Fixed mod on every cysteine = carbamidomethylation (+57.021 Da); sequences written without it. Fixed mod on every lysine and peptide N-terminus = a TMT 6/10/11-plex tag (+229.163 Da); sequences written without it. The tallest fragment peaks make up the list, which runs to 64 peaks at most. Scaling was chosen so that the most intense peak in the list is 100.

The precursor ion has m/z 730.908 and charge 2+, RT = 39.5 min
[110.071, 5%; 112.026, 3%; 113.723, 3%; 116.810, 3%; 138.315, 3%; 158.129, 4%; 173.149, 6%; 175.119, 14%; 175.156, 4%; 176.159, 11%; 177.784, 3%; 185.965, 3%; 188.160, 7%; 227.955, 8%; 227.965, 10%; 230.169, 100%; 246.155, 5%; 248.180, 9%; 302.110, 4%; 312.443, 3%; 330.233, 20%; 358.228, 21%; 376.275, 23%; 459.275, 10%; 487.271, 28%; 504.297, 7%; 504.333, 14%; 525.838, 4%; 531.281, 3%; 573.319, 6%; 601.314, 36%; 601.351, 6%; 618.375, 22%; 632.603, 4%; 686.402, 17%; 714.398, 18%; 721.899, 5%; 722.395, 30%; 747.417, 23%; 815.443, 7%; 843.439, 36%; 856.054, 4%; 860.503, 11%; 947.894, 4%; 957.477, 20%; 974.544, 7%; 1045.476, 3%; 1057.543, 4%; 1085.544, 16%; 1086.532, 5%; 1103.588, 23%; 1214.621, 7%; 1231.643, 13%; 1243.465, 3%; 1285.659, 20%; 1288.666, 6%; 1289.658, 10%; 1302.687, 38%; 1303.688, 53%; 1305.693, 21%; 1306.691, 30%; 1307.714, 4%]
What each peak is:
whole tag: 230.169
a1: 330.233
b1: 358.228
y1: 376.275
a2: 459.275
b2: 487.271
y2: 504.333
a3: 573.319
b3: 601.314
y3-NH3: 601.351
y3: 618.375
a4: 686.402
b4: 714.398
parent-H2O++: 721.899
parent-NH3++: 722.395
y4: 747.417
a5: 815.443
b5: 843.439
y5: 860.503
b6: 957.477
y6: 974.544
a7: 1057.543
b7: 1085.544
y7: 1103.588
Suggested sequence: QENLENQK
Conf.: very high
Modifications: only the fixed ones; Molecular formula: C56[13C]8H107N15[15N]2O21; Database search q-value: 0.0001

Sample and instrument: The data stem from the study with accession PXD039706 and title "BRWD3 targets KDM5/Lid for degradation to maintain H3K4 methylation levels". Taxon: Drosophila melanogaster. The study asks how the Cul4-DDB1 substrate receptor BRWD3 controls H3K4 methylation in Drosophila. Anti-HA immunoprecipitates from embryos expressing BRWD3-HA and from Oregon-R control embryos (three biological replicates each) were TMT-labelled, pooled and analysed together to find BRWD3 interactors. Cleavage enzyme: trypsin. Which instrument and fragmentation? Orbitrap Fusion and HCD.